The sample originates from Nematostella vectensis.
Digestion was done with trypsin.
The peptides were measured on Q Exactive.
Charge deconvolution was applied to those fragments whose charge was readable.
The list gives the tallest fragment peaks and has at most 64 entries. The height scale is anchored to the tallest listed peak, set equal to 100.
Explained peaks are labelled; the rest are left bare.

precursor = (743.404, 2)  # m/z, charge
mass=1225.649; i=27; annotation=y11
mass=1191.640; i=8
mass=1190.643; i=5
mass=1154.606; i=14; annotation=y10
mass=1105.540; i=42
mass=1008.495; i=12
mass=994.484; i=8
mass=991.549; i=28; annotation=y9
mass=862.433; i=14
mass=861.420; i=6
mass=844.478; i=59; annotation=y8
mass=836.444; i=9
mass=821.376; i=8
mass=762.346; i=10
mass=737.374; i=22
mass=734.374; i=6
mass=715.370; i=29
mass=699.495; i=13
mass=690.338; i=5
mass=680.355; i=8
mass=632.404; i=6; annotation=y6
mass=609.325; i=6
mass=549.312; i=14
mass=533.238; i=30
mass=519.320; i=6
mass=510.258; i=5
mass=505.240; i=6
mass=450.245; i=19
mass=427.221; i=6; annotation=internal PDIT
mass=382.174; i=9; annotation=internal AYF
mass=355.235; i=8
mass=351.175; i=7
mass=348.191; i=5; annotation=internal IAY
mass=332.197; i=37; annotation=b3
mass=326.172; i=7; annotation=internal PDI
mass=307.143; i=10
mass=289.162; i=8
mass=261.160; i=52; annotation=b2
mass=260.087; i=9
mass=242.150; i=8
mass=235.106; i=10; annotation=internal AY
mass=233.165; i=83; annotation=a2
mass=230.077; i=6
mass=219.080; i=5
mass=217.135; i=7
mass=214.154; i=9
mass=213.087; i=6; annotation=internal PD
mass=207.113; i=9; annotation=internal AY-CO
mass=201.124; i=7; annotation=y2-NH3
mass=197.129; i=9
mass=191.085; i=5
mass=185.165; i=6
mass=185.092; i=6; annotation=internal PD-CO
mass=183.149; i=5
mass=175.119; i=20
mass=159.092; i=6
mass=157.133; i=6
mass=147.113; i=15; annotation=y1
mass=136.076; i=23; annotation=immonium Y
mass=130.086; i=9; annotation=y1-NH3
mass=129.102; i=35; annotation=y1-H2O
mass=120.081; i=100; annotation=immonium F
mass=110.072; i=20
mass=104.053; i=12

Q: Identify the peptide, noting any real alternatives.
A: FIAYFPDITTVAK, very high

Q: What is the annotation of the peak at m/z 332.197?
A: m/z 332.197 represents b3, namely the first 3 residues (FIA), charge 1+.

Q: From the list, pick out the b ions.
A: b2 and b3.

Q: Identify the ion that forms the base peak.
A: Ion immonium F is the peak at m/z 120.081: the immonium ion of phenylalanine.

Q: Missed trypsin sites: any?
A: No missed cleavages.